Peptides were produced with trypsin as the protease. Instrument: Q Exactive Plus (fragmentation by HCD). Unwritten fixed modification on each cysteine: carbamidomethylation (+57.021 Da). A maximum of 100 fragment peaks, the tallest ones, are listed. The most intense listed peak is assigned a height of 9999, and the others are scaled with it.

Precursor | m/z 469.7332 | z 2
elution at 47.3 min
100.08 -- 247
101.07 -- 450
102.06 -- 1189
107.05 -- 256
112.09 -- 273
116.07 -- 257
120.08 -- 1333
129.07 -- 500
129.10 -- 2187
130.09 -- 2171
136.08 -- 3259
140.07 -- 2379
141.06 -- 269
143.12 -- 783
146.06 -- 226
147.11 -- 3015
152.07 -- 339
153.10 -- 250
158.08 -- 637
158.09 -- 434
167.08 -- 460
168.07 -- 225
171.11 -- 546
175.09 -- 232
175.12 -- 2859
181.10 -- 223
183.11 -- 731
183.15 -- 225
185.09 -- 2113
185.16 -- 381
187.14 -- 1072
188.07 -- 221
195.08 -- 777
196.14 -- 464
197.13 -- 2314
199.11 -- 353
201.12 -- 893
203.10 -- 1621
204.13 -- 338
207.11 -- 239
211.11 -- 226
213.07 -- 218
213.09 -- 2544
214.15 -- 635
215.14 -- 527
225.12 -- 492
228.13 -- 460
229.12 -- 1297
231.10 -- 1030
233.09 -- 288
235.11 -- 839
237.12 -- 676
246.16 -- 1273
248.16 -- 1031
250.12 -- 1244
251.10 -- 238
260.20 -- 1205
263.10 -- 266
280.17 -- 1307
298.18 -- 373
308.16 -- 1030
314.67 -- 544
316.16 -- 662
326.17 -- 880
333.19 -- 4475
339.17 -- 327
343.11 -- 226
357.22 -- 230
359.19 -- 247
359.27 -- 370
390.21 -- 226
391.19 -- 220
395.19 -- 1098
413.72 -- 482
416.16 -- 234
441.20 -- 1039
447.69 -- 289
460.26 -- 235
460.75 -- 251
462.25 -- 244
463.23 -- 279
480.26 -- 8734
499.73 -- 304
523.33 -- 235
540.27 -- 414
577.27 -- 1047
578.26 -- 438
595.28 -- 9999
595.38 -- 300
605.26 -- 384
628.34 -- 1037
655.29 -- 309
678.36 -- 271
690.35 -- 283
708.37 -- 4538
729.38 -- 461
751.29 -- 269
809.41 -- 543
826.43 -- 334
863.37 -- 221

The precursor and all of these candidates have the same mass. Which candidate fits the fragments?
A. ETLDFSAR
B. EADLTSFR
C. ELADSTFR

A, which is ETLDFSAR. Matched b and y fragment ions: 8 for A, 2 for B and 2 for C.

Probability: 0.99
Ion assignments: 102.06 is a1; 112.09 is Imm-R-NH3; 120.08 is Imm-F; 158.09 is y1-NH3; 175.12 is y1; 187.14 is int(TL-CO); 197.13 is int(TL-H2O); 201.12 is int(LD-CO); 203.10 is a2; 207.11 is int(FS-CO); 213.09 is b2-H2O; 215.14 is int(TL); 229.12 is int(LD); 231.10 is b2; 235.11 is int(FS); 246.16 is y2; 263.10 is int(DF); 316.16 is y3-NH3; 326.17 is b3-H2O; 333.19 is y3; 441.20 is b4-H2O; 462.25 is y4-H2O; 463.23 is y4-NH3; 480.26 is y4; 577.27 is y5-H2O; 578.26 is y5-NH3; 595.28 is y5; 690.35 is y6-H2O; 708.37 is y6; 809.41 is y7